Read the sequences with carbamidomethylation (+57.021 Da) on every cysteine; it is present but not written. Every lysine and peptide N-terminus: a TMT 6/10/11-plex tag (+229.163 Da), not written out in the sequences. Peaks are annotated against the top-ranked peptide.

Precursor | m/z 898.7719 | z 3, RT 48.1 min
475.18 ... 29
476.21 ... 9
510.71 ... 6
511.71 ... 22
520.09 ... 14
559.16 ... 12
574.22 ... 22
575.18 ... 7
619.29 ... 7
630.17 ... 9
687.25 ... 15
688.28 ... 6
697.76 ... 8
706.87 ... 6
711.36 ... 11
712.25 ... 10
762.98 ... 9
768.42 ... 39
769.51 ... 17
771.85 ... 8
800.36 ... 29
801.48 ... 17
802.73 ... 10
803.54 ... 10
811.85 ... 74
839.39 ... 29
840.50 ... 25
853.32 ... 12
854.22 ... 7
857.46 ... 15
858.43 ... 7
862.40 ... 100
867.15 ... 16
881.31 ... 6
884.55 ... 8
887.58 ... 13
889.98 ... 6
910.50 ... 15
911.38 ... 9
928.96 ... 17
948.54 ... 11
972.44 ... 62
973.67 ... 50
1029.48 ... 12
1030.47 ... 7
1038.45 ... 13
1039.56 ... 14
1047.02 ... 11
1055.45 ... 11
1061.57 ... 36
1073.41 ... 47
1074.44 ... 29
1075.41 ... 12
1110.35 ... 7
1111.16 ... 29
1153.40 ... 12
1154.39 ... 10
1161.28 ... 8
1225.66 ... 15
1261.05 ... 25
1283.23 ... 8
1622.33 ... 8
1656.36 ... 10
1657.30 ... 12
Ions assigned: 475.18 y4+, 574.22 y5+ +V, 711.36 y6+ +H, 768.42 y7+ +G, 839.39 y8+ +A, 910.50 y9+ +A, 1038.45 y10+ +Q, 1153.40 y11+ +D, 762.98 y14++ +NQE, 811.85 y15++ +P, 862.40 y16++ +T, 559.16 b3+ +AEE, 630.17 b4+ +A, 687.25 b5+ +G, 800.36 b6+ +I, 857.46 b7+ +G, 972.44 b8+ +D, 1073.41 b9+ +T, 771.85 b13++, 1110.35 b20++, 1161.28 b21++ +T, 1261.05 b23++ +QA, 1055.45 b9-H2O+, 476.21 y4+ isotope, 575.18 y5+ isotope, 688.28 b5+ isotope, 769.51 y7+ isotope, 801.48 b6+ isotope, 858.43 b7+ isotope, 911.38 y9+ isotope, 1074.44 b9+ isotope, 1154.39 y11+ isotope
Suggested sequence: AEEAGIGDTPNQEDQAAGHVTQAR
Reliability: 99%
Could also be: nothing close
Calculated mass: 2693.2844 Da
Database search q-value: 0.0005
Neutral mass: 2693.294 Da

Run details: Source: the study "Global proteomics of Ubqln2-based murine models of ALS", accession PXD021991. Organisms in this study: Homo sapiens and Mus musculus. Enzymatic digestion was performed using trypsin. The fragmentation method was CID. Fragment tolerance: 0.5 m/z.